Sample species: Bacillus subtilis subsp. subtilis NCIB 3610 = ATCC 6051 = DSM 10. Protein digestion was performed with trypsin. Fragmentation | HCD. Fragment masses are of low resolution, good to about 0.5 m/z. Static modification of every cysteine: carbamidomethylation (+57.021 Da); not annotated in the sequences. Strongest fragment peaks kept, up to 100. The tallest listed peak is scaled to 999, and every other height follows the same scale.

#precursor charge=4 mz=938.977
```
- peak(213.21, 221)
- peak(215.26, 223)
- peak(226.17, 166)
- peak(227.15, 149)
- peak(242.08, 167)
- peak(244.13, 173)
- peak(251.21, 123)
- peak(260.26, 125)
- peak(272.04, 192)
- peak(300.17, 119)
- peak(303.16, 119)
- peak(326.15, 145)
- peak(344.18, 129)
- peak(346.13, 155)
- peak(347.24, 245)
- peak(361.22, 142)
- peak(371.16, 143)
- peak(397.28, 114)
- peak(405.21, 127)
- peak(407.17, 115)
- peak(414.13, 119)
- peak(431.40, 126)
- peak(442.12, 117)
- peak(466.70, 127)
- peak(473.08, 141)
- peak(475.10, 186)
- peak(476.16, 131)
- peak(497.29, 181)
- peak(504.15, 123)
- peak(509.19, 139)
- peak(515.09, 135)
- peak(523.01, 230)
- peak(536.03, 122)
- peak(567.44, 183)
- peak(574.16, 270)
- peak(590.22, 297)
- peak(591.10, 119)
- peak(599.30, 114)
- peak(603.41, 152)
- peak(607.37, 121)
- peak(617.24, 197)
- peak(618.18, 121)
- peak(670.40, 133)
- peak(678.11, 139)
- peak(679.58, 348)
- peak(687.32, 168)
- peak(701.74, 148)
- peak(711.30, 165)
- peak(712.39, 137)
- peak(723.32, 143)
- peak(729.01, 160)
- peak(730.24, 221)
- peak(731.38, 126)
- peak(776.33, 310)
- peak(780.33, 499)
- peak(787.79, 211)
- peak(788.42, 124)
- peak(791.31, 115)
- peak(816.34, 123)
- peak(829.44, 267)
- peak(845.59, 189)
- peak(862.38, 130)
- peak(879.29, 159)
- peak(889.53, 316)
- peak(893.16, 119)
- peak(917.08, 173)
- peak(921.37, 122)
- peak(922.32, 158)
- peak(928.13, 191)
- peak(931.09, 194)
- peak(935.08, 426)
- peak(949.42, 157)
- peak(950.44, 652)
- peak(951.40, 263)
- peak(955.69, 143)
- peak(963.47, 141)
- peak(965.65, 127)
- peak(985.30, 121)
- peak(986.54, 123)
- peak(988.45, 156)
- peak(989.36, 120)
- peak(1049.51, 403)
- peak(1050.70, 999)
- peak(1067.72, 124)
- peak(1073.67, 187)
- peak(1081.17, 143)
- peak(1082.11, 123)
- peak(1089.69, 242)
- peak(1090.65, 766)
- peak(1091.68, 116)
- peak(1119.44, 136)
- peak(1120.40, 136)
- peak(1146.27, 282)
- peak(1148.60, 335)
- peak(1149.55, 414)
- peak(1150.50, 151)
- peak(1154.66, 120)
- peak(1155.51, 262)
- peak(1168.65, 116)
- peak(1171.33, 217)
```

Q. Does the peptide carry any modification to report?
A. Negative.

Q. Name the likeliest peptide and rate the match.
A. KDYEAALASLAALKEPIDAYFDHTMVIADNESLK (0.99)

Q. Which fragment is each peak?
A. 244.13 (b2); 260.26 (y2); 347.24 (y3); 407.17 (b3); 567.44 (b11++); 607.37 (b5); 679.58 (y12++); 776.33 (y7); 791.31 (b7); 862.38 (b8); 889.53 (y8); 893.16 (b17++); 949.42 (b9); 950.44 (b18++); 988.45 (y9); 989.36 (y9 M+1); 1049.51 (y29+++ or b29-H2O+++); 1067.72 (b20++); 1119.44 (y10); 1154.66 (y20++)

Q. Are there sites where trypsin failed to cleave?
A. 2 missed, following K1 and K14.

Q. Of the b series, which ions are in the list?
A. b2, b3, b5, b7, b8, b9, b11, b17, b18 and b20.

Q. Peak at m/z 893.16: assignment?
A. For m/z 893.16, the assignment is b17++: the first 17 residues (KDYEAALASLAALKEPI), charge 2+.

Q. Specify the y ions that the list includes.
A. y2, y3, y7, y8, y9, y10, y12 and y20.